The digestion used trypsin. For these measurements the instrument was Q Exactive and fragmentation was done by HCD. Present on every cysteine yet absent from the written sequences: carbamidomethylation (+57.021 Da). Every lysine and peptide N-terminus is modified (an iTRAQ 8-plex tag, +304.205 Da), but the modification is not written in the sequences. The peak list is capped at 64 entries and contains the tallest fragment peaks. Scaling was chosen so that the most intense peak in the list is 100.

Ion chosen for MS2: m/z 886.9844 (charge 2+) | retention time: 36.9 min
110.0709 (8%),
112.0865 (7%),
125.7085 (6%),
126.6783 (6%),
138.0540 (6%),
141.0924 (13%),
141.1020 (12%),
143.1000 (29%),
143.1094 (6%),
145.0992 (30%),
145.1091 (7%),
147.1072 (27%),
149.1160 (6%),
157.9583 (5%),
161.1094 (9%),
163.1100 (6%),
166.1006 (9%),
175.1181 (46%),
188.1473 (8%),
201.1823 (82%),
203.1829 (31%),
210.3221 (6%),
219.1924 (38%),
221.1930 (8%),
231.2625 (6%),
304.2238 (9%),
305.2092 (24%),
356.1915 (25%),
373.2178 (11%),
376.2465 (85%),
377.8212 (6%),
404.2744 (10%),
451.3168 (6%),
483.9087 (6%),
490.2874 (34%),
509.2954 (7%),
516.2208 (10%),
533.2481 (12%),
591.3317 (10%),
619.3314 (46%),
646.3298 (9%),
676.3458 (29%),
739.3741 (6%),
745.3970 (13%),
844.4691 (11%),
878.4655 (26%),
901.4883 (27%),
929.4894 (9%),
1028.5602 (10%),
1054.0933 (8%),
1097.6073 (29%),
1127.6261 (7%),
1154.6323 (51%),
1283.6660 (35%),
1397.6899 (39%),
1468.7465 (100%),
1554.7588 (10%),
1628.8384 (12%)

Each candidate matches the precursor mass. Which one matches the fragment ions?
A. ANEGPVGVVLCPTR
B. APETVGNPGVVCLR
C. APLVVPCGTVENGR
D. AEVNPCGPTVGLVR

A
Matched b and y ions per candidate: 17 for A, 2 for B, 2 for C and 2 for D.

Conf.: very high
Interpreted peaks:
376.2465 b1
1154.6323 y11
619.3314 b3
175.1181 y1
1283.6660 y12
490.2874 b2
1097.6073 y10
676.3458 b4
901.4883 y8
878.4655 prec-NH3²⁺
356.1915 y3-NH3
305.2092 whole tag
745.3970 y6
533.2481 y4
844.4691 y7
373.2178 y3
516.2208 y4-NH3
1028.5602 b8
591.3317 a3
929.4894 b7
646.3298 y5
112.0865 R-NH3 immonium
1127.6261 b9